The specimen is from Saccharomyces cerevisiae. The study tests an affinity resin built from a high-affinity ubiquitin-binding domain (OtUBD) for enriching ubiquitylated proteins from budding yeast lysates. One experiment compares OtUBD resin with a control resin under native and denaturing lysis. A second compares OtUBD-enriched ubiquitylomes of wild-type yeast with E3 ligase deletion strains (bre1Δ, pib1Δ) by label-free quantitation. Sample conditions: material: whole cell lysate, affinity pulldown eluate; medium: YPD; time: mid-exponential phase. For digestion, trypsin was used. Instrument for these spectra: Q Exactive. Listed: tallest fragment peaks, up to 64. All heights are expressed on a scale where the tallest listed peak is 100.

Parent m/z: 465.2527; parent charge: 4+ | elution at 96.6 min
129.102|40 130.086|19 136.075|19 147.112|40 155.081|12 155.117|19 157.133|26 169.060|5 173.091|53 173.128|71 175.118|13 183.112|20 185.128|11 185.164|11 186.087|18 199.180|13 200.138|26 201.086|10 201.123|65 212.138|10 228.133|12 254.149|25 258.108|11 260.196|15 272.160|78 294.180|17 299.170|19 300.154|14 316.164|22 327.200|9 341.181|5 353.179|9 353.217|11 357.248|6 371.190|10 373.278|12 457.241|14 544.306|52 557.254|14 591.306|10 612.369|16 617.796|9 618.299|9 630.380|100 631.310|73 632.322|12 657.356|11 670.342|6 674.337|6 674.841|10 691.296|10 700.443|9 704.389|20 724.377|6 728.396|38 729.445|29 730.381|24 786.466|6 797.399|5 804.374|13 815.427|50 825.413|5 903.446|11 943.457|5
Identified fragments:
mz,ion
147.11,y1
544.31,y5
943.46,y8
617.80,y11++
674.34,y12++
185.13,b2
299.17,b3
129.10,y1-H2O
130.09,y1-NH3
157.13,a2
618.30,y11++ M+1
Peptide: LANLVIGPHFHDPSNVK, 0.90
Chemical formula: C85H132N24O23
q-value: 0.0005
Taxon: Saccharomyces cerevisiae
Residues the ladder does not order: L1-A2, L4-V5, G7-H9, F10-D12, P13-V16